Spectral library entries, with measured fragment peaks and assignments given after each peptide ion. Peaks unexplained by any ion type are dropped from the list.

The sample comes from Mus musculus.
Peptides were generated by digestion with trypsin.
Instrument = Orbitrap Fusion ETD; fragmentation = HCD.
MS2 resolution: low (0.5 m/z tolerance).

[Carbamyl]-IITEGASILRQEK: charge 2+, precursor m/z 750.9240
129.1;63 [a1 or y1-H2O]
157.1;60 [b1]
270.2;54 [b2]
353.2;27 [b3-H2O]
371.3;20 [b3]
482.3;20 [b4-H2O]
501.3;25 [y9++]
557.3;26 [b5]
560.4;25 [y4]
565.7;25 [y10++]
616.5;71 [y11++]
672.9;57 [y12++]
673.5;64 [y5]
873.5;66 [y7]
874.5;20 [y7 13C]
944.7;19 [y8]
984.7;19 [y9-NH3]
1001.6;100 [y9]
1002.6;37 [y9 13C]
1130.7;52 [y10]
1231.7;84 [y11]
1232.7;30 [y11 13C]
Certainty: 0.90